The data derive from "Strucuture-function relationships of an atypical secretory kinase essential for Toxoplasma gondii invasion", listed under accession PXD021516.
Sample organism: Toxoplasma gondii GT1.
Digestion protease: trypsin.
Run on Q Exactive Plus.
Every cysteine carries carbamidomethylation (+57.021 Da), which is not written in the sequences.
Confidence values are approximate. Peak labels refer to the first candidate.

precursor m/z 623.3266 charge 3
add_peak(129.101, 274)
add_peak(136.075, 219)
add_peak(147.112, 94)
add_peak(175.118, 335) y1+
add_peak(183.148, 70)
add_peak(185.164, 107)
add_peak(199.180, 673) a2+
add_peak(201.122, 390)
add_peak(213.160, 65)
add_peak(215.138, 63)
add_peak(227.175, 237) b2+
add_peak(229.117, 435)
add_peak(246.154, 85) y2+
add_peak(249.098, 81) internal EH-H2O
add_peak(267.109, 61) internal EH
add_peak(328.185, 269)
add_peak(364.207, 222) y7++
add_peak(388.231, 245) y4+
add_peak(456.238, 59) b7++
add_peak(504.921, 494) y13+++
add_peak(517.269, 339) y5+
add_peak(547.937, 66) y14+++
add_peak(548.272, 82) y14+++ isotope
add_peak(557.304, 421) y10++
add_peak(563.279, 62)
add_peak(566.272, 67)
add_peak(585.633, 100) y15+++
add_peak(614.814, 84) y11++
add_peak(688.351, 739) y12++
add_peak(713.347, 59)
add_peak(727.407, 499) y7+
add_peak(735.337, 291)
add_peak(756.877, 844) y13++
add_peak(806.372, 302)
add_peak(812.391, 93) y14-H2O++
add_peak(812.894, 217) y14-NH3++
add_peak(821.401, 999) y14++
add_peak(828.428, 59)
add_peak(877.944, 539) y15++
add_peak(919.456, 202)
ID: ILEHFDRETPLEAAAR
Confidence: very high, 99%
Other contenders: none
Modifications: none; Chemical formula: C82H130N24O26; Intensity explained: 71%; Backbone bonds with an ion: 12 of 15; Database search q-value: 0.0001; Taxon: Toxoplasma gondii; Neutral mass: 1866.958 Da